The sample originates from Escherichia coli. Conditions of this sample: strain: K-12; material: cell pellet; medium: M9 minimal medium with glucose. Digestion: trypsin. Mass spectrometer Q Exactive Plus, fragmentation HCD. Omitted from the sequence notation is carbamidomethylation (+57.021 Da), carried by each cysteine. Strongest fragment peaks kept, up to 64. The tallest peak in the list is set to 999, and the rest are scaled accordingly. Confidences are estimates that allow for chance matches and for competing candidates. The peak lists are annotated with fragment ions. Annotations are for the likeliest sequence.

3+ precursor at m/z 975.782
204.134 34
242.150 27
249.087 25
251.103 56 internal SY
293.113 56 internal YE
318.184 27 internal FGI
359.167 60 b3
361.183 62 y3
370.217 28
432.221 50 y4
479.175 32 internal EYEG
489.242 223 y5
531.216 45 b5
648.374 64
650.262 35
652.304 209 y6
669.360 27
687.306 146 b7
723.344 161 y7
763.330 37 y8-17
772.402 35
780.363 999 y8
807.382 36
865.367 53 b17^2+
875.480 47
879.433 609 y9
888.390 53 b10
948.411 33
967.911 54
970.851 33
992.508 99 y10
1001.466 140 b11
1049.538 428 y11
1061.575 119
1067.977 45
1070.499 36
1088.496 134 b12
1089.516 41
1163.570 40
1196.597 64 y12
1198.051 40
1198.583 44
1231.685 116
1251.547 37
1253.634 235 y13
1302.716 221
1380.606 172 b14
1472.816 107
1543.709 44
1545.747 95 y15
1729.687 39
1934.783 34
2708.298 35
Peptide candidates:
1. RSN(deam)GDGVGGSISYEYEGFGIVGAYGAADR [0.95]
Molecular formula: C126H185N35O46 | Cleavages seen: 18 of 28 | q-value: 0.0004 | Measured neutral mass: 2924.324 Da | Order not shown by the fragments: R1-N3, G4-D5, G6-V7, G8-S10, Y13-E14, Y15-E16, A27-R29